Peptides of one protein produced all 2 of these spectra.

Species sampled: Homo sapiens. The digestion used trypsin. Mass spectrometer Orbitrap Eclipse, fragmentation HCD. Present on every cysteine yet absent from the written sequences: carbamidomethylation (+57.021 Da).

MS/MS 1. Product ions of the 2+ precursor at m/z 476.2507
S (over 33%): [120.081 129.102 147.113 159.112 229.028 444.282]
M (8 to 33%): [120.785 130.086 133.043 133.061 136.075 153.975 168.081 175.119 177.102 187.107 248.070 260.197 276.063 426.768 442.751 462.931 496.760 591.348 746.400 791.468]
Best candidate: CSLFPSLK - very strong
Fragment matches: {"120.081": "immonium F", "129.102": "y1-H2O", "130.086": "y1-NH3", "133.043": "a1", "147.113": "y1", "248.070": "b2", "260.197": "y2", "444.282": "y4", "591.348": "y5", "791.468": "y7"}

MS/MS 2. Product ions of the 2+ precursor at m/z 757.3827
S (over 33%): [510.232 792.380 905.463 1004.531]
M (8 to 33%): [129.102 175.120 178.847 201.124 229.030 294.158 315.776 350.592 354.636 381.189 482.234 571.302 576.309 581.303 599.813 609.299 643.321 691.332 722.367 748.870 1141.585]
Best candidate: DLSGHVLTDISSNR - very strong
Fragment matches: {"175.120": "y1", "201.124": "a2", "381.189": "int SGHV", "482.234": "a5", "510.232": "b5", "571.302": "y10++", "576.309": "y5", "581.303": "a6", "599.813": "y11++", "609.299": "b6", "643.321": "y12++", "691.332": "y6", "748.870": "precursor-NH3++", "792.380": "y7", "905.463": "y8", "1004.531": "y9", "1141.585": "y10"}

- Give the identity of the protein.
  Protein ZNF365 (ZNF365, Q70YC5).

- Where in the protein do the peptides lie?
  CSLFPSLK (62-69), DLSGHVLTDISSNR (303-316).

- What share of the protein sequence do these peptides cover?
  Sequence coverage: 22/407 residues, 5%.